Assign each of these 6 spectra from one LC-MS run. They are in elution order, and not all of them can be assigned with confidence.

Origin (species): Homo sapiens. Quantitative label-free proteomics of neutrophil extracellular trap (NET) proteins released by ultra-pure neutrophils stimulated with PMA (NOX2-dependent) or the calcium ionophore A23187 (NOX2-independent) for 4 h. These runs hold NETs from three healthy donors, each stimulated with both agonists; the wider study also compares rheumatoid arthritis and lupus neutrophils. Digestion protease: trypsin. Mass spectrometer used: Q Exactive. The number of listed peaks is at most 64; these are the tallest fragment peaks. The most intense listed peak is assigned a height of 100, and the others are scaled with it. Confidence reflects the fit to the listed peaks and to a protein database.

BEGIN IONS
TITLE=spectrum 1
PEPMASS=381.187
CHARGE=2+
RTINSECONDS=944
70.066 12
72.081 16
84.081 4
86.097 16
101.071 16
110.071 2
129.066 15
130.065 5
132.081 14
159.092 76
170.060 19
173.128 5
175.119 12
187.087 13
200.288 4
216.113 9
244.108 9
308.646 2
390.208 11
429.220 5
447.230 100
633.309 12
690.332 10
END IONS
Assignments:
175.119 y1 +R
390.208 y3 +SQ
447.230 y4 +G
633.309 y5 +W
690.332 y6 +G
129.066 b2 +AG
429.220 y4-H2O
308.646 y5-NH3 2+
101.071 a2
216.113 int(GW-CO)
244.108 int(GW)
159.092 Imm-W
Top hit: AGWGSQR
Confidence in the match: very strong, 99%
PTMs: none; Share of listed intensity explained: 72%; Bond coverage: 5 of 6; Protein match: Azurocidin (AZU1, P20160); Location: 152-158; Observed mass: 760.359 Da

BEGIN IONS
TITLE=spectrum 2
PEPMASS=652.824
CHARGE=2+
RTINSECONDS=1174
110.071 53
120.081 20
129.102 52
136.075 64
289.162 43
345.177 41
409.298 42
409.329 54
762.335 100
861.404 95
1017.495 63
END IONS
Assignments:
289.162 y2 +NR
762.335 y7
861.404 y8 +V
1017.495 y10 +GV
345.177 b4
Top hit: SSIGVVGTAEDNR
Confidence in the match: strong, 90%
PTMs: none; Share of listed intensity explained: 55%; Bond coverage: 5 of 12; Observed mass: 1303.633 Da

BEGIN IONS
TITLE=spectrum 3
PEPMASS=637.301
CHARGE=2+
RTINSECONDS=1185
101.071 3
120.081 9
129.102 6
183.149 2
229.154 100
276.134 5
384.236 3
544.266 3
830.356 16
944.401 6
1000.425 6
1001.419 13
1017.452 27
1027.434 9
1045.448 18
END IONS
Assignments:
229.154 y2 +PL
384.236 b4
544.266 b5 +C[Carbamidomethyl]
830.356 b8 +NGD
944.401 b10 +GG
1045.448 b11 +T
1027.434 b11-H2O
1017.452 a11
Top hit: RGGIC[Carbamidomethyl]NGDGGTPL
Confidence in the match: strong, 90%
PTMs: carbamidomethylation on C5; Share of listed intensity explained: 81%; Bond coverage: 5 of 12; Protein match: Azurocidin (AZU1, P20160); Location: 193-205; Observed mass: 1272.587 Da

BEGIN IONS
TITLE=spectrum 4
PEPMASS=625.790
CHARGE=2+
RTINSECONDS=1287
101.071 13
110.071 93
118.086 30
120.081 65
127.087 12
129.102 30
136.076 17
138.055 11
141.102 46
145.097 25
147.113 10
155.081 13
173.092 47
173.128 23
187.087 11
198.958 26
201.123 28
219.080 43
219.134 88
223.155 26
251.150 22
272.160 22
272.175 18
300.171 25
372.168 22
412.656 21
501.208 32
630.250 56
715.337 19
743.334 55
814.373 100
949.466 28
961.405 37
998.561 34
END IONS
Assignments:
118.086 y1 +V
219.134 y2 +T
372.168 b3 +FSH
501.208 b4 +E
630.250 b5 +E
743.334 b6 +I
814.373 b7 +A
961.405 b8 +M[Oxidation]
201.123 y2-H2O
272.160 y3-H2O
715.337 a6
145.097 int(AT-CO)
155.081 int(AT-H2O)
173.092 int(AT)
219.080 int(AM[Oxidation])
110.071 Imm-H
120.081 Imm-F
Top hit: FSHEEIAM[Oxidation]ATV
Confidence in the match: very strong, 99%
PTMs: oxidation on M8; Share of listed intensity explained: 67%; Bond coverage: 8 of 10; Protein match: Fructose-bisphosphate aldolase A (ALDOA, P04075); Location: 244-254; Observed mass: 1249.565 Da

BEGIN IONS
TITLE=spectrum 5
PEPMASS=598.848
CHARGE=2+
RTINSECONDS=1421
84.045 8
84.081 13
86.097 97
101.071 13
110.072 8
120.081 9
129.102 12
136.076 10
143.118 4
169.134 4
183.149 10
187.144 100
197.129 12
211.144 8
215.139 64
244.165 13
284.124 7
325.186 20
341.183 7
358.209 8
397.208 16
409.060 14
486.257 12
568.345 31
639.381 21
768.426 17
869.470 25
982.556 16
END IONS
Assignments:
244.165 y2 +PK
358.209 y3 +N
568.345 y5 +PL
639.381 y6 +A
768.426 y7 +E
869.470 y8 +T
982.556 y9 +L
215.139 b2 +TL
129.102 y1-H2O
341.183 y3-NH3
197.129 b2-H2O
187.144 a2
183.149 int(PL-CO)
211.144 int(PL)
325.186 int(PLN)
84.045 Imm-E-H2O
84.081 Imm-K-NH3
86.097 Imm-L/I
Top hit: TLLTEAPLNPK
Confidence in the match: very strong, 99%
PTMs: none; Share of listed intensity explained: 83%; Bond coverage: 7 of 10; Observed mass: 1195.681 Da

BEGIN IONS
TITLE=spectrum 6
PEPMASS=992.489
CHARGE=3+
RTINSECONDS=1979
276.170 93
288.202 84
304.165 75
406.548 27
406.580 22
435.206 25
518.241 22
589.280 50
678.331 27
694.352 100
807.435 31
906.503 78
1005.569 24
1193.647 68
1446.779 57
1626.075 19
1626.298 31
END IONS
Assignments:
288.202 y2 +LR
694.352 y6
807.435 y7 +L
906.503 y8 +V
1005.569 y9 +V
1193.647 y11 +ST
1446.779 y14 +PGV
304.165 b2 +[Carbamidomethyl]-FV
435.206 b3 +M
678.331 b6 +TAA
518.241 b4-H2O
589.280 b5-H2O
276.170 a2
Top hit: [Carbamidomethyl]-FVMTAASC[Carbamidomethyl]FQSQNPGVSTVVLGAYDLR
Confidence in the match: weak, 40%
Next best: other (weak, 60%)
Observed mass: 2974.445 Da